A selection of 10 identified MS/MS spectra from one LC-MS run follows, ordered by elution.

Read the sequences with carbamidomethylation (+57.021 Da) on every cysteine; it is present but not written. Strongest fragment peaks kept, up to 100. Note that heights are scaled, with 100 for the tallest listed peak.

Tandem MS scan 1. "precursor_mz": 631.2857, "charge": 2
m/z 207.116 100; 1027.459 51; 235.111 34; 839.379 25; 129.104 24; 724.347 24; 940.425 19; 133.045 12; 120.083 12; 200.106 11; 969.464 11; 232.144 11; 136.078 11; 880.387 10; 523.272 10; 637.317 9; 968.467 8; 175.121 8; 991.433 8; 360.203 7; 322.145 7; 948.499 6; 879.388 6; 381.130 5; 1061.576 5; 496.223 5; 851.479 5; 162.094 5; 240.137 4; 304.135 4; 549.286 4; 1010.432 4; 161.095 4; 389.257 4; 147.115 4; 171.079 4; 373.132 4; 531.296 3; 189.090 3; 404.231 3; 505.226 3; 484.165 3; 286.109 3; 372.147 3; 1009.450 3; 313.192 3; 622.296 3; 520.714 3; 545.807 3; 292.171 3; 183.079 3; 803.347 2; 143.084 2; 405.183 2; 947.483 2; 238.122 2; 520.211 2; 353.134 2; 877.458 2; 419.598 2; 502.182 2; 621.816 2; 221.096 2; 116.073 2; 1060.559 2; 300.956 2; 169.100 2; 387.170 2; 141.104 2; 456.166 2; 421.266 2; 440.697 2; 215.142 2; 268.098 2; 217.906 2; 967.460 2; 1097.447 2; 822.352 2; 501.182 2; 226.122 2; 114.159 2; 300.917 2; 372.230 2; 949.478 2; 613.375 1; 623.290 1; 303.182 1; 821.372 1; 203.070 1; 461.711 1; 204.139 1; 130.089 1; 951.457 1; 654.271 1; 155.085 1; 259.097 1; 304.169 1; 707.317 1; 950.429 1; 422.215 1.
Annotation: 120.08 imm F, 136.08 imm Y, 161.10 int(ST-CO), 171.08 int(ST-H2O), 175.12 y1, 189.09 int(ST), 203.07 int(DS), 207.12 a2, 232.14 y2, 235.11 b2, 304.14 b3-H2O, 322.15 b3, 360.20 y3, 405.18 b4-H2O, 461.71 y8-H2O++, 505.23 y9-H2O++, 520.21 b5-H2O, 523.27 y4, 637.32 y5, 707.32 y6-NH3, 724.35 y6, 821.37 y7-H2O, 822.35 y7-NH3, 839.38 y7, 940.43 y8, 1009.45 y9-H2O, 1010.43 y9-NH3, 1027.46 y9
Candidate peptides: {"SFSTDSNYQGR": 0.99}
Modified residues: none
Calculated mass: 1260.5371 Da

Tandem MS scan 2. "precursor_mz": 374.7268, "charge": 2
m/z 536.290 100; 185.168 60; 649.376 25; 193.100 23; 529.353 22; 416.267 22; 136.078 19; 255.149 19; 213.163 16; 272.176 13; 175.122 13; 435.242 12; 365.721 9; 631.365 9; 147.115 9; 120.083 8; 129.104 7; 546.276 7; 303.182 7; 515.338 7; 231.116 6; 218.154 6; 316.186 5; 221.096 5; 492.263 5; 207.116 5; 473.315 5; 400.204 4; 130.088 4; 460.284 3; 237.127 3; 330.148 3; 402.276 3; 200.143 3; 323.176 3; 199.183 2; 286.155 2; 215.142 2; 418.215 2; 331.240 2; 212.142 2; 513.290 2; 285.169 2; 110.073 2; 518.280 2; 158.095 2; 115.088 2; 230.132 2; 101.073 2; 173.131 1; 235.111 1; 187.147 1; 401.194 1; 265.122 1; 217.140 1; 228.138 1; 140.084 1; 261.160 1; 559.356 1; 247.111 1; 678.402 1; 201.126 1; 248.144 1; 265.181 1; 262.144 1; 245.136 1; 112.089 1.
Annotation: 101.07 a1, 120.08 imm F, 129.10 y1-H2O, 130.09 y1-NH3, 147.12 y1, 200.14 y2-H2O, 201.13 y2-NH3, 218.15 y2, 248.14 a2, 330.15 b3-NH3, 331.24 y3, 365.72 prec-H2O++, 400.20 b4-H2O, 402.28 y4, 418.22 b4, 473.32 y5, 513.29 b5-H2O
Candidate peptides: {"QFAAIAK": 0.90}
Modified residues: none
Calculated mass: 747.4279 Da
Source protein: Pyruvate dehydrogenase E1 component subunit alpha (pdhA, A0A1D2LH44)

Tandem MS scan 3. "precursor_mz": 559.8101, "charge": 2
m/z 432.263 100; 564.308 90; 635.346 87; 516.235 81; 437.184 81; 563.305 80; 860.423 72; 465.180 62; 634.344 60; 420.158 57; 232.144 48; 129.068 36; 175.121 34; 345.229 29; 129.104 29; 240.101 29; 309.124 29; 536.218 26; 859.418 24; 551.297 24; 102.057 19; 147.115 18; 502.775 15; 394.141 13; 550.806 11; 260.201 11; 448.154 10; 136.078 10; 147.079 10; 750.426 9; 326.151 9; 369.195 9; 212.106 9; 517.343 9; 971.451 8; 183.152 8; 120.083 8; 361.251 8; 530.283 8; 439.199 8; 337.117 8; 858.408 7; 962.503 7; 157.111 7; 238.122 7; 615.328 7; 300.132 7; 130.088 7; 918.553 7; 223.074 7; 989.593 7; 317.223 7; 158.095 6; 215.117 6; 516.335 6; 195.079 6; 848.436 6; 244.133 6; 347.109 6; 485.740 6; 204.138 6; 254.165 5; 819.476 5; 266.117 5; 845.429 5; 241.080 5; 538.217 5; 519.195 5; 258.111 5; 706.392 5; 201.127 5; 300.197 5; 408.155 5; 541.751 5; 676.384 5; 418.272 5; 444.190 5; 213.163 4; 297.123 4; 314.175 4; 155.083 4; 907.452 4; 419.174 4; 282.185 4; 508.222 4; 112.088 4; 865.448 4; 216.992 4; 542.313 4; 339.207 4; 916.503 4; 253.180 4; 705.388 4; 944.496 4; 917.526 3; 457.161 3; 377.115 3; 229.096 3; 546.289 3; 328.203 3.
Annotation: 102.06 imm E, 112.09 imm R-NH3, 120.08 imm F, 157.11 y1-H2O, 158.10 y1-NH3, 175.12 y1, 254.17 b2, 369.20 b3, 550.81 prec-H2O++, 551.30 prec-NH3++, 750.43 y6, 845.43 b7, 848.44 y7-NH3, 865.45 y7, 916.50 a8, 944.50 b8, 962.50 y8
Candidate peptides: {"RPDEVTFVR": 0.90}
Modified residues: none
Calculated mass: 1117.5880 Da

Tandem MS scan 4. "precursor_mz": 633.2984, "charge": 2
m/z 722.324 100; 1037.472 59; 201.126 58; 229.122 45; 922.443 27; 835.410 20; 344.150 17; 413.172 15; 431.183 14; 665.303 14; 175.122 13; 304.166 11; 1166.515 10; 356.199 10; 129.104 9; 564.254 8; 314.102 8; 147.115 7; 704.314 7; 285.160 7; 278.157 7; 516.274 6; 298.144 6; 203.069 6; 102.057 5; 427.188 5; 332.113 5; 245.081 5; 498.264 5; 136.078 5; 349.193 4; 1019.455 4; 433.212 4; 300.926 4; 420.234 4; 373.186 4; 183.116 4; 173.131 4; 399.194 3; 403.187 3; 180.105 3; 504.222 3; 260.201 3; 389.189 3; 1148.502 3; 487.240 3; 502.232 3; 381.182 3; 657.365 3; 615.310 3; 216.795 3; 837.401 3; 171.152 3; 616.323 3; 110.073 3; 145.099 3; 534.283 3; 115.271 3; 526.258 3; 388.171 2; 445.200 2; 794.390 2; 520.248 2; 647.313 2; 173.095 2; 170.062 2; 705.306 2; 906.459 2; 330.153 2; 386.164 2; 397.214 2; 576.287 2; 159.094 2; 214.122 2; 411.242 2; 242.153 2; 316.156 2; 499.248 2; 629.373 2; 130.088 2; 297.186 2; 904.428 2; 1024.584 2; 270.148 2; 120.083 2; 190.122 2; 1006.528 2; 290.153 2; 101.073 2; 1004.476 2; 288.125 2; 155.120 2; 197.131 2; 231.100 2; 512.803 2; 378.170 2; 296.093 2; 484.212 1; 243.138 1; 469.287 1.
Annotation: 102.06 imm E, 175.12 y1, 201.13 a2, 203.07 int(DS), 229.12 b2, 245.08 int(ED), 304.17 y2, 314.10 int(EDS-H2O), 316.16 a3, 332.11 int(EDS), 344.15 b3, 403.19 a4, 413.17 b4-H2O, 431.18 b4, 433.21 y3, 445.20 int(EDSI), 526.26 b5-H2O, 564.25 y4, 665.30 y5, 704.31 y6-H2O, 722.32 y6, 835.41 y7, 904.43 y8-H2O, 922.44 y8, 1019.46 y9-H2O, 1037.47 y9, 1148.50 y10-H2O, 1166.52 y10
Candidate peptides: {"VEDSIGTMEER": 0.99}
Modified residues: none
Calculated mass: 1264.5605 Da
Source protein: DUF1269 domain-containing protein (BTBSAS_230019, A0A1D2KAT2)

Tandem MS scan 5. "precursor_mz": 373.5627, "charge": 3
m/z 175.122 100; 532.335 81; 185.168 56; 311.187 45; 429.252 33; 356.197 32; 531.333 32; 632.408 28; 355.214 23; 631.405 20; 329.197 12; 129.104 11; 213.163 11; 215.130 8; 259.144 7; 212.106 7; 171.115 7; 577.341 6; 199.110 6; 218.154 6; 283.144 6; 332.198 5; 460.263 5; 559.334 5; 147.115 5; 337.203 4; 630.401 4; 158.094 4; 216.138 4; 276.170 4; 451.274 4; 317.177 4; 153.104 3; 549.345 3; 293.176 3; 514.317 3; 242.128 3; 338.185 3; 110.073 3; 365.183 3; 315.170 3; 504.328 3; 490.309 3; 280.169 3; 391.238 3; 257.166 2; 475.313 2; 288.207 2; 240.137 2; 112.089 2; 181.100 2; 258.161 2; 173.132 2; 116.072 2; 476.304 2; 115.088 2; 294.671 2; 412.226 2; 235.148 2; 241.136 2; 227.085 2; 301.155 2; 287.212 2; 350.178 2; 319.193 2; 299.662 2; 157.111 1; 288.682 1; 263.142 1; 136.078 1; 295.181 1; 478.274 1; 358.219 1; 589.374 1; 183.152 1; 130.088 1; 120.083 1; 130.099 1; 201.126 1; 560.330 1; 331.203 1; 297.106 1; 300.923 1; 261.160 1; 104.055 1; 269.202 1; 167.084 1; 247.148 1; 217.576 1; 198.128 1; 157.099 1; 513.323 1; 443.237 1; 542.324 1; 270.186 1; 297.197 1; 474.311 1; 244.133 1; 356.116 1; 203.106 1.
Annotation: 129.10 y1-H2O, 130.09 y1-NH3, 136.08 imm Y, 147.12 y1, 201.13 y2-NH3, 215.13 y4++, 218.15 y2, 280.17 b5-H2O++, 315.17 y3-NH3, 332.20 y3, 337.20 b6-NH3++, 391.24 b3, 412.23 y4-NH3, 429.25 y4, 478.27 b9-NH3++, 490.31 b4, 549.35 a5, 559.33 b5-H2O, 577.34 b5
Candidate peptides: {"KVYVSIPNAK": 0.90}
Modified residues: none
Calculated mass: 1117.6495 Da
Source protein: 30S ribosomal protein S1 (rpfA, A0A1D2LUN4)
Probably co-isolated: IVGSLVR (2+, m/z 372.25): 175.12 y1, 213.16 b2, 270.19 b3, 474.31 y4, 531.33 y5, 630.40 y6

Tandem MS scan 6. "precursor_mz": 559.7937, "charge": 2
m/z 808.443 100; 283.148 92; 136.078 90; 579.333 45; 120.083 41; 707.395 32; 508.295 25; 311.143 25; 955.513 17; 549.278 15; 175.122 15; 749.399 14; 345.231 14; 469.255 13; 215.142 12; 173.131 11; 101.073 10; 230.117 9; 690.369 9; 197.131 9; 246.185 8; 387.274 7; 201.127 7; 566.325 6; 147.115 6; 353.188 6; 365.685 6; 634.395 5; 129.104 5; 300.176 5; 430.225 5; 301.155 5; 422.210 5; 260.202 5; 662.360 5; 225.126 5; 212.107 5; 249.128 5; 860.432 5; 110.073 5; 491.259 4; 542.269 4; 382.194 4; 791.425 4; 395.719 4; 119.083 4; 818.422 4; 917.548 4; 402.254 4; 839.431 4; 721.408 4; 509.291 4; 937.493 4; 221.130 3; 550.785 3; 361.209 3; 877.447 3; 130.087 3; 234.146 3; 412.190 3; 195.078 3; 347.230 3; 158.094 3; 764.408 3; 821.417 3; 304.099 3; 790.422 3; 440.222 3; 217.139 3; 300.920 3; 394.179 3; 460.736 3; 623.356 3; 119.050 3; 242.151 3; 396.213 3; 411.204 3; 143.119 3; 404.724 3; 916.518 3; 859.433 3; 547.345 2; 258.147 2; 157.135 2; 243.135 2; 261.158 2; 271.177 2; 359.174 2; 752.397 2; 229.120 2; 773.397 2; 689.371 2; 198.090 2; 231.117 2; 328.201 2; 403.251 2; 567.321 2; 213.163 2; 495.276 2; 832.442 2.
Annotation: 101.07 imm Q, 120.08 imm F, 136.08 imm Y, 158.09 y1-NH3, 175.12 y1, 212.11 int(TQ-H2O), 221.13 int(FT-CO), 230.12 int(TQ), 231.12 int(FT-H2O), 249.13 int(FT), 271.18 y2-NH3, 283.15 a2, 301.16 int(TQA), 311.14 b2, 328.20 y3-NH3, 345.23 y3, 394.18 b3-H2O, 395.72 y7-H2O++, 396.21 y7-NH3++, 404.72 y7++, 412.19 b3, 469.26 y8-H2O++, 508.30 y4, 550.79 prec-H2O++, 579.33 y5, 690.37 y6-NH3, 707.40 y6, 808.44 y7, 937.49 y8-H2O, 955.51 y8
Candidate peptides: {"YFTQAYGLR": 0.99}
Modified residues: none
Calculated mass: 1117.5556 Da
Source protein: Metal ABC transporter substrate-binding protein (BTBSAS_40079, A0A1D2LM45)

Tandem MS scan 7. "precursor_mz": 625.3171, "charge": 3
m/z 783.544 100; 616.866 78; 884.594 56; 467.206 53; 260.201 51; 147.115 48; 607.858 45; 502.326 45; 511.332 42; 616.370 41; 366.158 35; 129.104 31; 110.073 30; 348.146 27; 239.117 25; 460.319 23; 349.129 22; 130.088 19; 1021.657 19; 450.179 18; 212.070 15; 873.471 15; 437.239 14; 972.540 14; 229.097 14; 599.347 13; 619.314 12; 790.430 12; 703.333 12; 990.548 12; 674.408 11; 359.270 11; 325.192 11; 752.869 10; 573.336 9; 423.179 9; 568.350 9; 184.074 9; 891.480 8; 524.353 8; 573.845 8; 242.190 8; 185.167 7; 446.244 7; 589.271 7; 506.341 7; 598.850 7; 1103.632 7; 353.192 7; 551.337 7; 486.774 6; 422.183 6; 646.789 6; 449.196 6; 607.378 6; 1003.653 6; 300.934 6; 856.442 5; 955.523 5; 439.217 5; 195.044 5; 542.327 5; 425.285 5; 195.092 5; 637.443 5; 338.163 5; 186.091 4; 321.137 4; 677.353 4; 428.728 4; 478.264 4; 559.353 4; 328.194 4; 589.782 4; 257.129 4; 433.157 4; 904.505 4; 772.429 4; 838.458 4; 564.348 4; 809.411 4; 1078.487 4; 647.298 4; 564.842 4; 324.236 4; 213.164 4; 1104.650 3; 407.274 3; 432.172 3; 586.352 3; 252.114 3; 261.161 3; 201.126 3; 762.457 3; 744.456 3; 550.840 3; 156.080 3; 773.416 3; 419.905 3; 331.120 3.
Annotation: 129.10 y1-H2O, 130.09 y1-NH3, 147.12 y1, 186.09 b2, 239.12 b3-H2O, 257.13 b3, 261.16 y2, 353.19 b4-NH3, 589.27 y10++, 619.31 prec-H2O+++, 646.79 y11++, 703.33 y12++, 752.87 y13++, 809.41 y14++, 1078.49 y9
Candidate peptides: {"QGAIVIDVGMDRDENNK": 0.90}
Modified residues: none
Calculated mass: 1872.9000 Da
Source protein: Bifunctional protein FolD (folD, A0A1D2L758)
Probably co-isolated: NNHTPLITVLK (2+, m/z 625.38): 229.10 b2, 260.20 y2, 359.27 y3, 366.16 b3, 460.32 y4, 467.21 b4, 783.54 y7, 790.43 b7, 884.59 y8, 891.48 b8, 990.55 b9, 1021.66 y9, 1103.63 b10

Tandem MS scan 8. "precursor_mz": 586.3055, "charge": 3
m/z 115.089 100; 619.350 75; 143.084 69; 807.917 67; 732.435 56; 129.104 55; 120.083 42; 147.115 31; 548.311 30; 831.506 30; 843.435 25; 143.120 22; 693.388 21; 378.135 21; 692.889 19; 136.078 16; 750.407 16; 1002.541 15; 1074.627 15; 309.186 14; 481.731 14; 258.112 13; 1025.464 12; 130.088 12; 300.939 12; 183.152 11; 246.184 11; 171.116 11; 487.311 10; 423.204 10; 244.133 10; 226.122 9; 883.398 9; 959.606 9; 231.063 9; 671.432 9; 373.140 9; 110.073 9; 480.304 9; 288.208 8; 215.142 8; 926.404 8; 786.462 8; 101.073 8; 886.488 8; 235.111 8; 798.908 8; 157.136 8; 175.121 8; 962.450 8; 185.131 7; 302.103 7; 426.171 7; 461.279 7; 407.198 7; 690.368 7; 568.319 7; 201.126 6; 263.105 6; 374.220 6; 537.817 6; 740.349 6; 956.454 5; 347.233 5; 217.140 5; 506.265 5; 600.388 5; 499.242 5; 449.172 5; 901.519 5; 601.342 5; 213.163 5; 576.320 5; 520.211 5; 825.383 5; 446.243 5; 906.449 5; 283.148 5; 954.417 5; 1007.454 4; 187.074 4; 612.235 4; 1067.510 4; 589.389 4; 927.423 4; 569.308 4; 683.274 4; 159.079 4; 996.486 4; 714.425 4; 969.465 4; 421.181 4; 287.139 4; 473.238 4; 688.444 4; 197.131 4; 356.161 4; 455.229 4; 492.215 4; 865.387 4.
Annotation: 115.09 a2, 120.08 imm F, 129.10 y1-H2O, 130.09 y1-NH3, 136.08 imm Y, 143.08 b2, 147.12 y1, 157.14 int(LA-CO), 159.08 int(AS), 185.13 int(LA), 187.07 int(AD), 201.13 int(TV), 213.16 int(VL), 231.06 int(DD), 235.11 int(DF-CO), 244.13 int(DK), 246.18 y2, 258.11 b3, 263.11 int(DF), 302.10 int(ADD), 347.23 y3, 373.14 b4, 378.14 int(DDF), 407.20 int(YDK), 426.17 int(DFY), 449.17 int(ADDF), 461.28 y4, 480.30 y9++, 492.22 a5, 506.27 int(YDKV), 520.21 b5, 537.82 y10++, 548.31 y5, 601.34 y6-H2O, 619.35 y6, 683.27 b6, 692.89 y12++, 693.39 y12++ 13C, 714.43 y7-H2O, 732.44 y7, 750.41 y13++, 798.91 y14-H2O++, 807.92 y14++, 831.51 y8, 843.44 y15++, 926.40 b8, 959.61 y9, 1007.45 b9-H2O, 1025.46 b9, 1074.63 y10
Candidate peptides: {"AADDFYDKVLASNTVK": 0.99}
Modified residues: none
Calculated mass: 1755.8679 Da

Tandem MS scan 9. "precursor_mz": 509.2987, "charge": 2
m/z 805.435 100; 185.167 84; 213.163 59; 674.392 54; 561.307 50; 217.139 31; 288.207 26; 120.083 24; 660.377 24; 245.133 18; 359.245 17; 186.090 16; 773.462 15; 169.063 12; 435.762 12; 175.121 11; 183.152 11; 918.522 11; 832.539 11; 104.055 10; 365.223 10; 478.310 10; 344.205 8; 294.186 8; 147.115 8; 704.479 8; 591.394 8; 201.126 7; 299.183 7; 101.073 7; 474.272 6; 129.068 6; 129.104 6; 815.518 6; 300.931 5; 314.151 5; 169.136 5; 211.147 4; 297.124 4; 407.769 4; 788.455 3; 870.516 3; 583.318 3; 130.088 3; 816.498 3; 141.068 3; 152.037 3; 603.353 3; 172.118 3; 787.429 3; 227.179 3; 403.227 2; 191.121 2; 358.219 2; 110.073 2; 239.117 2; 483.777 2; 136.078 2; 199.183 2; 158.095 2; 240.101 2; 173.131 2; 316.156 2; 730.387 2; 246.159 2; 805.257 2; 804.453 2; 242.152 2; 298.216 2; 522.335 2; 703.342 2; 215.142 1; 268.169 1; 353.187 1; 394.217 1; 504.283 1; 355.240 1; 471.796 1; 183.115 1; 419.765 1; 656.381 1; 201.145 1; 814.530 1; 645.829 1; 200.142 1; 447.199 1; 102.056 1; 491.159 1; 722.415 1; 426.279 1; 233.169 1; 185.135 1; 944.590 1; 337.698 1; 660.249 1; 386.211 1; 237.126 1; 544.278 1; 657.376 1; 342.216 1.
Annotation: 104.06 imm M, 158.10 y1-NH3, 173.13 int(LS-CO), 175.12 y1, 183.12 int(LS-H2O), 185.17 a2, 201.13 int(LS), 213.16 b2, 217.14 int(LM-CO), 245.13 int(LM), 246.16 y2, 316.16 int(LSD), 337.70 y6++, 342.22 y3-NH3, 344.21 b3, 358.22 int(LML), 359.25 y3, 394.22 y7-H2O++, 447.20 int(MLSD), 474.27 y4, 544.28 y5-NH3, 561.31 y5, 656.38 y6-H2O, 674.39 y6, 787.43 y7-H2O, 805.44 y7, 918.52 y8
Candidate peptides: {"VLMLSDLAR": 0.99}
Modified residues: none
Calculated mass: 1016.5689 Da
Source protein: Fe-S cluster assembly protein SufD (sufD, A0A1D2LDN5)
Probably co-isolated: GQQLLLAFK (2+, m/z 509.32): 147.12 y1, 186.09 b2, 294.19 y2, 314.15 b3, 365.22 y3, 478.31 y4, 591.39 y5, 704.48 y6, 832.54 y7

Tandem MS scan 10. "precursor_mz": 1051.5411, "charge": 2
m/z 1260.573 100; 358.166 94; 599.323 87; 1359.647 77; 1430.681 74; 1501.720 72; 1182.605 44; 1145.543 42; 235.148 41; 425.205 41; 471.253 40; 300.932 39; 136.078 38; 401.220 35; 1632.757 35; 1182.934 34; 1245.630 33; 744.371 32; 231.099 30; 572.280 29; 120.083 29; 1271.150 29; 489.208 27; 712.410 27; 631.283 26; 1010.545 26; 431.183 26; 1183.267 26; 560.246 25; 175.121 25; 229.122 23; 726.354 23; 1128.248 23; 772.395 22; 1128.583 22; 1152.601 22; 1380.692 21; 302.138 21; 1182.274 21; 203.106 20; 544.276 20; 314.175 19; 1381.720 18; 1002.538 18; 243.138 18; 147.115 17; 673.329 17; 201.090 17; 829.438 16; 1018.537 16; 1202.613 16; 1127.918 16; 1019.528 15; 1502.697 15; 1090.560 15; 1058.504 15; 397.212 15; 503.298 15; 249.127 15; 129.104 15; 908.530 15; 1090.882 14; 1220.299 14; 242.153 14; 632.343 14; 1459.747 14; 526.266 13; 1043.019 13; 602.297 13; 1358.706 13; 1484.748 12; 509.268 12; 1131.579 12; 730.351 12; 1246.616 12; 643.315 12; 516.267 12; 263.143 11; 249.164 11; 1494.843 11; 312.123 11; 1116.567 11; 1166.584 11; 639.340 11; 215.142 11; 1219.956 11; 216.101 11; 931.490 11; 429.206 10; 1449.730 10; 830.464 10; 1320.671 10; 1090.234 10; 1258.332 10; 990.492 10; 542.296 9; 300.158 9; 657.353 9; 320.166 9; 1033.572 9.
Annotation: 120.08 imm F, 175.12 y1, 312.12 b3, 397.21 a4, 425.21 b4, 503.30 y5, 572.28 b5, 632.34 y6, 643.32 b6, 726.35 b7-H2O, 744.37 b7, 830.46 y8, 1002.54 y10, 1043.02 prec-NH3++, 1131.58 y11, 1245.63 y12, 1358.71 y13, 1459.75 y14
Candidate peptides: {"(pyro)-QAELFATINEGDVVEGTVAR": 0.90}
Modified residues: cyclisation to pyroglutamate on the N-terminus
Calculated mass: 2101.0328 Da
Source protein: 30S ribosomal protein S1 (rpfA, A0A1D2LUN4)

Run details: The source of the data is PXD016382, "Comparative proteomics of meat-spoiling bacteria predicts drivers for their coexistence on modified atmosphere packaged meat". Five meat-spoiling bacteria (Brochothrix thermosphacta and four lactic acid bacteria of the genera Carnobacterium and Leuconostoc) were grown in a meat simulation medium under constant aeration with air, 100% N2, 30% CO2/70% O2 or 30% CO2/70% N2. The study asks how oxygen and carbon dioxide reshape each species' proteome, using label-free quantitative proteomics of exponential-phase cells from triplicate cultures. The peptides result from digestion with trypsin. Fragment spectra were generated by HCD and measured on Q Exactive HF-X.